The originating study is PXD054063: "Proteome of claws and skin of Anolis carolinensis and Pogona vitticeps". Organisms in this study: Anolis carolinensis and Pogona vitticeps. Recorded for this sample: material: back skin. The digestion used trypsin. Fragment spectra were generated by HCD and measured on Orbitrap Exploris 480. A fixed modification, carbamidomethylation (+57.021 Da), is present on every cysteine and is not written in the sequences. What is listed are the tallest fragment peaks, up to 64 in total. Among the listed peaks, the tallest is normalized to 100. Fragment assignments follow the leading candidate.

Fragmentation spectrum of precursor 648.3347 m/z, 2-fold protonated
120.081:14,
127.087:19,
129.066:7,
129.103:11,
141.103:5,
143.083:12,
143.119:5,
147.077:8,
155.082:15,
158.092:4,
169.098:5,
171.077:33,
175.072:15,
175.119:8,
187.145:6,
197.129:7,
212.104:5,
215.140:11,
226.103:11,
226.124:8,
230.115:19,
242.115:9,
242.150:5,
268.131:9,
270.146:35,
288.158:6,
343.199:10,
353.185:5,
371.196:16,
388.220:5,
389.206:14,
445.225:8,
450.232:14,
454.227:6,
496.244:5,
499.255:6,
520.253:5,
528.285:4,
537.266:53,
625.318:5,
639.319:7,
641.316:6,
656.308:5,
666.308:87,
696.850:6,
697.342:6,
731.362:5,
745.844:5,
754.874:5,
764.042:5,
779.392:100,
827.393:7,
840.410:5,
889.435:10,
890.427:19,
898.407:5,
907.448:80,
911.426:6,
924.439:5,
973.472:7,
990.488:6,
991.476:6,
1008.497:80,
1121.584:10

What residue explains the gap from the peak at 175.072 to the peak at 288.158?
Gap: 113.086 | Match: leucine or isoleucine (L/I) | Residue mass: 113.084

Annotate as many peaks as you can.
y1+ +R = 175.119; y4+ +STS = 450.232; y5+ +S = 537.266; y6+ +E = 666.308; y7+ +L = 779.392; y8+ +Q = 907.448; y8++ = 454.227; y9+ +T = 1008.497; y10+ +L = 1121.584; b2+ +SS = 175.072; b3+ +L = 288.158; b4+ +T = 389.206; y1-NH3+ = 158.092; y8-H2O+ = 889.435; y8-NH3+ = 890.427; y8-H2O++ = 445.225; y9-H2O+ = 990.488; y9-NH3+ = 991.476; y9-NH3++ = 496.244; b3-H2O+ = 270.146; b4-H2O+ = 371.196; b5-H2O+ = 499.255; a2+ = 147.077; precursor-H2O++ = 639.319; internal-LT-CO = 187.145; internal-LT-H2O = 197.129; internal-TQ-H2O = 212.104; internal-LT = 215.140; internal-TQ = 230.115; internal-QL = 242.150; internal-LTQ = 343.199

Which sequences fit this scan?
SSLTQLESSTSR
Reliability: 90%

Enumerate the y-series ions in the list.
y1, y4, y5, y6, y7, y8, y9 and y10.

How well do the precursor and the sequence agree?
Taking 648.3255 as the calculated m/z, the error equals +14.2 ppm.

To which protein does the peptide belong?
Titin (TTN, A0ABM5EUM0, Pogona vitticeps), residues 35203 to 35214.

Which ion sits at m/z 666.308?
m/z: 666.308 | Ion: y6+ | Description: the last 6 residues (ESSTSR), charge 1+